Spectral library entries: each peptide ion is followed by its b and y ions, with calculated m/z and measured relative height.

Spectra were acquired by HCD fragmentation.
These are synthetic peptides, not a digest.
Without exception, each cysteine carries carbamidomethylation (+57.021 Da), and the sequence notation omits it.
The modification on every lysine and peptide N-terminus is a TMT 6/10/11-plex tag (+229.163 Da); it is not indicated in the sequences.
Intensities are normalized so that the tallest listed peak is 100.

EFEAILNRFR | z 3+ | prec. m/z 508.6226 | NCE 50
175.119	49	y1
239.648	2	y3(2+)
296.669	1	y4(2+)
322.187	22	y2
353.211	2	y5(2+)
359.213	96	b1
409.753	1	y6(2+)
445.272	2	y7(2+)
478.288	31	y3
506.281	65	b2
583.327	1	y9(2+)
592.331	3	y4
635.324	100	b3
705.415	3	y5
706.361	28	b4
818.500	1	y6
819.445	3	b5
889.537	1	y7

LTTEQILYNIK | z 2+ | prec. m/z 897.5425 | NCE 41
343.254	57	b1
376.276	74	y1
444.302	35	b2
489.360	27	y2
545.350	22	b3
603.403	28	y3
674.392	57	b4
766.466	25	y4
802.451	100	b5
879.550	17	y5
915.535	41	b6
992.634	5	y6
1028.619	22	b7
1120.693	3	y7
1191.682	5	b8
1249.735	1	y8
1305.725	4	b9
1350.783	1	y9
1451.831	1	y10

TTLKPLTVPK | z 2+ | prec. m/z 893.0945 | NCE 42
331.218	12	b1
376.276	16	y1
432.266	23	b2
473.328	100	y2
545.350	18	b3
556.876	4	b6(2+)
572.397	11	y3
607.400	9	b7(2+)
620.923	3	y7(2+)
656.934	1	b8(2+)
673.445	8	y4
727.989	2	y9(2+)
883.581	16	y6
902.608	34	b4
999.660	2	b5
1112.744	4	b6
1213.792	6	b7
1240.839	1	y7
1312.860	3	b8

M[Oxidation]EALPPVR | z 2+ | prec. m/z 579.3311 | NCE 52
175.119	100	y1
274.187	3	y2
371.240	9	y3
377.206	4	b1
468.293	49	y4
506.248	13	b2
577.285	17	b3
581.377	7	y5
652.414	19	y6
690.369	8	b4
781.457	9	y7

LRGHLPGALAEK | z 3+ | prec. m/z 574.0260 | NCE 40
250.181	6	b2(2+)
278.692	9	b3(2+)
343.254	16	b1
347.222	45	b4(2+)
376.276	87	y1
403.764	25	b5(2+)
452.290	13	b6(2+)
457.779	8	y7(2+)
480.801	56	b7(2+)
499.355	11	b2
505.318	58	y2
516.319	49	b8(2+)
556.377	20	b3
572.861	17	b9(2+)
576.355	100	y3
608.380	8	b10(2+)
672.901	4	b11(2+)
689.440	37	y4
693.436	47	b4
760.477	20	y5
806.520	33	b5
817.498	39	y6
914.551	47	y7
960.594	6	b7
1027.635	5	y8
1031.631	8	b8
1221.715	3	y10
1344.795	6	b11